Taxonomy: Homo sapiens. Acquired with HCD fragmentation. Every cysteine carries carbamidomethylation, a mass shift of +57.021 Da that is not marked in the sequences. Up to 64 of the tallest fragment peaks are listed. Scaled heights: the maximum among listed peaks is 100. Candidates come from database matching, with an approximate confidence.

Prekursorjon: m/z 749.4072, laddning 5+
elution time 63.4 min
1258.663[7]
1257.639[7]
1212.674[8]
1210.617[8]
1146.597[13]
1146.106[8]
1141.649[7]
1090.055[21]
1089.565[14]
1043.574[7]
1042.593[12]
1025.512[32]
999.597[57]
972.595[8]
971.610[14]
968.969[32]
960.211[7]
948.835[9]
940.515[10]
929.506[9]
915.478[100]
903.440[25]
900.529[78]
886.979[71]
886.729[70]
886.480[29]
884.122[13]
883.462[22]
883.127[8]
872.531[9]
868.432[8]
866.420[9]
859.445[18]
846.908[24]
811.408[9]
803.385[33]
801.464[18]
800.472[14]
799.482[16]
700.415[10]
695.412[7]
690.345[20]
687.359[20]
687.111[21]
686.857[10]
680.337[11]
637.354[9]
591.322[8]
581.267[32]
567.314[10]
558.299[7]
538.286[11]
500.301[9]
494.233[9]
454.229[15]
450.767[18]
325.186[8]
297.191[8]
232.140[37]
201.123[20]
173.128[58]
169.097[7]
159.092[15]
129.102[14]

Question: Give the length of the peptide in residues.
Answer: Length: 34 residues.

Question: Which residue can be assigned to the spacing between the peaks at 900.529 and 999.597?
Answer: The spacing comes out at 99.068. That corresponds to valine (V), residue mass 99.068.

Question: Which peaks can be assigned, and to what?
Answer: 232.140 is y2, 494.233 is y4, 581.267 is y5, 680.337 is y6, 866.420 is y7, 690.345 is y12²⁺, 803.385 is y14²⁺, 846.908 is y15²⁺, 903.440 is y16²⁺, 968.969 is y17²⁺, 1025.512 is y18²⁺, 1089.565 is y19²⁺, 1146.106 is y20²⁺, 1210.617 is y21²⁺, 859.445 is y23³⁺, 883.127 is y24³⁺, 915.478 is y25³⁺, 201.123 is b2, 591.322 is b5, 801.464 is b7, 900.529 is b8, 450.767 is b8²⁺, 999.597 is b9, 500.301 is b9²⁺, 173.128 is a2, 872.531 is a8, 169.097 is internal-PA, 325.186 is internal-VPAG, 454.229 is internal-PAGVE, 567.314 is internal-PAGVEL, 159.092 is imm(W), 883.462 is y24³⁺ 13C

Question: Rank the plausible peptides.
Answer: SLSFRPIVVPAGVELKIMLSPEARNTAWVSFDGR
Confidence: 0.99

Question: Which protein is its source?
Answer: NAD kinase (NADK, O95544), residues 352 to 385.

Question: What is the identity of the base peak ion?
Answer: For m/z 915.478, the assignment is y25³⁺: the last 25 residues (PAGVELKIMLSPEARNTAWVSFDGR), charge 3+.